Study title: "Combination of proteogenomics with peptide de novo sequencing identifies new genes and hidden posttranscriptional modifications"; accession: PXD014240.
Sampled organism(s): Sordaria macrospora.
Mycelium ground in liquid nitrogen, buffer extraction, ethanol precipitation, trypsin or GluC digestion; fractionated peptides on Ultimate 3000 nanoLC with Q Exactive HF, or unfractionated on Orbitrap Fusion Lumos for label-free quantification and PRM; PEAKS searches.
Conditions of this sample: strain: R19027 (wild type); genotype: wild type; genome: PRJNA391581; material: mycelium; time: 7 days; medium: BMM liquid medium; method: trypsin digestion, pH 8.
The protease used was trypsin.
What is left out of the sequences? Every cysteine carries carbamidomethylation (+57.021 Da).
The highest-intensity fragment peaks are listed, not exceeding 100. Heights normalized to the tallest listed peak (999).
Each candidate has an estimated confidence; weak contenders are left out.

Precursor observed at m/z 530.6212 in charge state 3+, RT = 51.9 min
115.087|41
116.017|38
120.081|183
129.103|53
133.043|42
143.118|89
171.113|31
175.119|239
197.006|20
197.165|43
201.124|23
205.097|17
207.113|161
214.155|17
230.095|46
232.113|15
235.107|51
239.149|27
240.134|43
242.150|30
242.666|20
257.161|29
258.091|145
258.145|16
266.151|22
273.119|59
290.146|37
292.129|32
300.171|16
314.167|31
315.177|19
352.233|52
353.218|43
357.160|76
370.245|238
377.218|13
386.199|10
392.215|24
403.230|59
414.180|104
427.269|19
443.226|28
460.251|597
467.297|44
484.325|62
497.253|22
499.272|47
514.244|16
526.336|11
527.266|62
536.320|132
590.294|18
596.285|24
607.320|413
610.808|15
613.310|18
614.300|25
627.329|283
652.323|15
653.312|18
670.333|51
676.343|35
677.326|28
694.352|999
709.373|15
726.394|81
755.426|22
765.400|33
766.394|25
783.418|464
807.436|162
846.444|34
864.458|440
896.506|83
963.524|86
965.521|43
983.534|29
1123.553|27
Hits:
  KQIPCVGISFGIDR [99%]
Mods: only the fixed ones; Precursor error: +1.4 ppm; Bonds covered: 12 of 13; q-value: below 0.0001; Observed mass: 1588.842 Da
Fragment matches: 175.12 is y_1, 290.15 is y_2, 403.23 is y_3, 460.25 is y_4, 607.32 is y_5, 694.35 is y_6, 807.44 is y_7, 864.46 is y_8, 963.52 is y_9, 1123.55 is y_10, 610.81 is y_11^2+, 257.16 is b_2, 370.25 is b_3, 467.30 is b_4, 627.33 is b_5, 314.17 is b_5^2+, 726.39 is b_6, 783.42 is b_7, 392.22 is b_7^2+, 896.51 is b_8, 983.53 is b_9, 273.12 is y_2-17, 386.20 is y_3-17, 443.23 is y_4-17, 590.29 is y_5-17, 676.34 is y_6-18, 677.33 is y_6-17, 846.44 is y_8-18, 239.15 is b_2-18, 240.13 is b_2-17, 120.08 is b_2-18^2+, 352.23 is b_3-18, 353.22 is b_3-17, 709.37 is b_6-17, 765.40 is b_7-18, 766.39 is b_7-17, 965.52 is b_9-18, 755.43 is a_7, 143.12 is int(GI-28), 171.11 is int(GI), 201.12 is int(IS), 205.10 is int(FG), 207.11 is int(SF-28), 214.16 is int(QI-28), 230.10 is int(PC-28), 235.11 is int(SF), 242.15 is int(QI), 258.09 is int(PC), 258.15 is int(GIS), 292.13 is int(SFG), 357.16 is int(PCV), 414.18 is int(PCVG), 527.27 is int(PCVGI), 614.30 is int(PCVGIS), 133.04 is imm C(cam)